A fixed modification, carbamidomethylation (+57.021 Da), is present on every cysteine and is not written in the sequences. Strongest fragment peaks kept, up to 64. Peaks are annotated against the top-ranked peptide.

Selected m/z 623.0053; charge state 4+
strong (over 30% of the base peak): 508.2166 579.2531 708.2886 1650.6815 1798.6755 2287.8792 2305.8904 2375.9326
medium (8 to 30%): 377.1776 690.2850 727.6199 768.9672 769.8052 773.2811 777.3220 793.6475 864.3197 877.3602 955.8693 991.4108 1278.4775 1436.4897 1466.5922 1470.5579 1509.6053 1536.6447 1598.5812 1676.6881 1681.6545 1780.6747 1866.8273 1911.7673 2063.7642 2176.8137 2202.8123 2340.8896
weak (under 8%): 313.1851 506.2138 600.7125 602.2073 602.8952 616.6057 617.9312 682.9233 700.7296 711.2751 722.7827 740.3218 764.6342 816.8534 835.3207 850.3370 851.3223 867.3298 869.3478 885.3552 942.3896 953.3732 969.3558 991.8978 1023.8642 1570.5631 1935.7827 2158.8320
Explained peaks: 377.18 -> y3 +SDR; 508.22 -> y4 +M; 579.25 -> y5 +A; 708.29 -> y6 +E; 953.37 -> y8 +NM; 2063.76 -> y17; 2176.81 -> y18 +L; 2375.93 -> y20 +AQ; 313.19 -> b3 +IAQ; 1536.64 -> b13; 1650.68 -> b14 +N; 690.29 -> y6-H2O; 1023.86 -> y17-NH3++; 2158.83 -> y18-H2O; 2287.88 -> y19-NH3
Matches:
- IAQLEEELEEEQGNMEAMSDR with a calcium ion in place of two protons (+37.947 Da) (unlocalised) [40%]
- something else [60%]
Observed mass: 2487.992 Da

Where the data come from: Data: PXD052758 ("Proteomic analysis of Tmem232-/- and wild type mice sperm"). This one is from Mus musculus. The sample: material: sperm from caudal epididymis; time: 8 weeks old; multiplexed genotypes: Tmem232 knockout and wild type. Proteolysis was carried out with trypsin. Note that the instrument was timsTOF Pro. Fragment peaks have been charge-reduced to 1+ wherever their charge could be determined.